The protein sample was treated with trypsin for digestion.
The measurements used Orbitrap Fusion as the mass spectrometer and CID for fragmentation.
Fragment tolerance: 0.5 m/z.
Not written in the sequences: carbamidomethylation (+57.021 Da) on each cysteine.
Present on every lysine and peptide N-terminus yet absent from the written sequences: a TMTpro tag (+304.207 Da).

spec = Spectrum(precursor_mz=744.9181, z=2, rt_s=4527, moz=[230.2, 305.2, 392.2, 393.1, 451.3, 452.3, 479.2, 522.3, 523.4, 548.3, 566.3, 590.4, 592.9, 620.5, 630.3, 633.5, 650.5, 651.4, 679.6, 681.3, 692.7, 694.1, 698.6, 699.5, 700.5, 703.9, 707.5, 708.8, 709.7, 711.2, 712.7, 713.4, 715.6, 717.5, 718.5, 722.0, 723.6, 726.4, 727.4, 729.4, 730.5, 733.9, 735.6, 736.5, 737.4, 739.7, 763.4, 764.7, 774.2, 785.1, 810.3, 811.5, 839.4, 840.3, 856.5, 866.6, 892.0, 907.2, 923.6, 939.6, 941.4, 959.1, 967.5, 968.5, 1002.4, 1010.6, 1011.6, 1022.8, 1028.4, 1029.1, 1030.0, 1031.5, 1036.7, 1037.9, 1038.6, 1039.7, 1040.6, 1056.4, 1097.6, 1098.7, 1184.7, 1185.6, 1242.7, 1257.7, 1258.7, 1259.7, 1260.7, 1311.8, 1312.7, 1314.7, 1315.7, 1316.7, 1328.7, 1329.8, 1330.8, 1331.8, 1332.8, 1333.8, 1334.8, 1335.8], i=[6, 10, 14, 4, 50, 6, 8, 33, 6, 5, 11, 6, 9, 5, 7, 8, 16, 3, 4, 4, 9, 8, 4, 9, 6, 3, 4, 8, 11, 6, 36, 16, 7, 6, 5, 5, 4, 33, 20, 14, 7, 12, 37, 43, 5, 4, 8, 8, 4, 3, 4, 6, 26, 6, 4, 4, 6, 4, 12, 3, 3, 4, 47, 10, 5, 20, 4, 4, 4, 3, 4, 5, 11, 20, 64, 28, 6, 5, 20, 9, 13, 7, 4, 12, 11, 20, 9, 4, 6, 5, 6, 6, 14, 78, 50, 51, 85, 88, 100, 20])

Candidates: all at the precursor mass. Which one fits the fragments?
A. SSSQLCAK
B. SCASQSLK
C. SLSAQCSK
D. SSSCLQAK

D, that is, SSSCLQAK. b and y ions matched to peaks: 11 for A, 6 for B, 6 for C and 14 for D.

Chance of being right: 0.99
Fragment ions: 392.2 b1, 393.1 b1 isotope, 451.3 y1 or a2, 522.3 y2, 523.4 y2 isotope, 548.3 b3-H2O, 566.3 b3, 633.5 y3-NH3, 650.5 y3, 651.4 y3 isotope, 726.4 b4, 727.4 b4 isotope, 735.6 precursor-H2O++, 763.4 y4, 839.4 b5, 840.3 b5 isotope, 923.6 y5, 967.5 b6, 968.5 b6 isotope, 1010.6 y6, 1011.6 y6 isotope, 1038.6 b7, 1039.7 b7 isotope, 1097.6 y7, 1098.7 y7 isotope